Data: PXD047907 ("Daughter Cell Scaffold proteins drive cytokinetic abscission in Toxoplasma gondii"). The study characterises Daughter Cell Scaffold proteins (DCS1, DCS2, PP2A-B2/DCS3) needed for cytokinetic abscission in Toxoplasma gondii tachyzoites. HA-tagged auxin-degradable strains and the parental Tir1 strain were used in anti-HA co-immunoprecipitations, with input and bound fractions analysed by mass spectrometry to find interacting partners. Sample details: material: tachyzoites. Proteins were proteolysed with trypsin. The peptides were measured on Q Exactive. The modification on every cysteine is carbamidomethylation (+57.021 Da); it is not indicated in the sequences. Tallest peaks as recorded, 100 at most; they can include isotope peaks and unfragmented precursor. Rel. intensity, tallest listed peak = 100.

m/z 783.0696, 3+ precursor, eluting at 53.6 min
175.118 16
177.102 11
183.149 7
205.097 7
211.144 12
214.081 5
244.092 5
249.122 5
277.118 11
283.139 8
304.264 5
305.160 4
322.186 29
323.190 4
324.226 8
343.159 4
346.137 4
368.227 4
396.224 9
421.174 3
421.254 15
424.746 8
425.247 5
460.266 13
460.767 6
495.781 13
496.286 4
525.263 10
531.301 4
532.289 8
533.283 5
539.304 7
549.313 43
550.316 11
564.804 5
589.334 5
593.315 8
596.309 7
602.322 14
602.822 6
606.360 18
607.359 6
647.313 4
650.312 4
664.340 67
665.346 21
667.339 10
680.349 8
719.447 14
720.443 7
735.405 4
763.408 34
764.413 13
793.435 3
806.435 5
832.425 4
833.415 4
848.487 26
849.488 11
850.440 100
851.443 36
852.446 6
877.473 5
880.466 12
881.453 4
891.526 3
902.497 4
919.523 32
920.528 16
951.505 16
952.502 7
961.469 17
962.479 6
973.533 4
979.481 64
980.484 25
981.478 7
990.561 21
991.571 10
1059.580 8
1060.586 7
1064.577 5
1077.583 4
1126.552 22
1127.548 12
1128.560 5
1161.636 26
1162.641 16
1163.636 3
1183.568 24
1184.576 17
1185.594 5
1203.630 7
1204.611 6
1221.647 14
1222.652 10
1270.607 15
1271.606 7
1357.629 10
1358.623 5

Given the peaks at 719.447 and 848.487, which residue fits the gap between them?
The residue matching the gap of 129.040 is glutamate (E), residue mass 129.043.

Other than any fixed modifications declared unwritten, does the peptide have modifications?
None.

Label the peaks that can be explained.
175.118 is y1+, 177.102 is internal-GF-CO, 183.149 is a2+, 205.097 is internal-GF, 211.144 is b2+, 244.092 is internal-DQ, 249.122 is internal-FE-CO, 277.118 is internal-FE, 283.139 is internal-PAN, 305.160 is y2-NH3+, 322.186 is y2+, 323.190 is y2+ iso1, 324.226 is b3+, 343.159 is internal-VDQ, 396.224 is internal-LPAN, 421.174 is internal-SGFE, 421.254 is y3+, 525.263 is internal-PANIE, 531.301 is y4-H2O+, 532.289 is y4-NH3+, 549.313 is y4+, 550.316 is y4+ iso1, 589.334 is b6-NH3+, 606.360 is b6+, 607.359 is b6+ iso1, 647.313 is y5-NH3+, 664.340 is y5+, 665.346 is y5+ iso1, 719.447 is b7+, 763.408 is y6+, 764.413 is y6+ iso1, 832.425 is y7-H2O+, 833.415 is y7-NH3+, 848.487 is b8+, 849.488 is b8+ iso1, 850.440 is y7+, 851.443 is y7+ iso1, 852.446 is y7+ iso2, 891.526 is a9+, 902.497 is b9-NH3+, 919.523 is b9+, 920.528 is b9+ iso1, 961.469 is y8-H2O+, 962.479 is y8-H2O+ iso1, 973.533 is b10-NH3+, 979.481 is y8+, 980.484 is y8+ iso1, 990.561 is b10+, 991.571 is b10+ iso1, 1059.580 is b11-H2O+, 1060.586 is b11-H2O+ iso1, 1077.583 is b11+, 1126.552 is y9+, 1127.548 is y9+ iso1, 1128.560 is y9+ iso2, 1183.568 is y10+, 1184.576 is y10+ iso1, 1203.630 is b13-H2O+, 1204.611 is b13-NH3+, 1221.647 is b13+, 1222.652 is b13+ iso1, 1270.607 is y11+, 1271.606 is y11+ iso1, 1357.629 is y12+, 1358.623 is y12+ iso1

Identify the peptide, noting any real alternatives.
* LPLPANIEAASSGFESVDQVFR	98%
Likely also present: TSTNPIASIFAWTR [z=2] - 533.283 is y4+, 680.349 is y5+, 793.435 is y6+, 880.466 is y7+, 951.505 is y8+, 1161.636 is y10+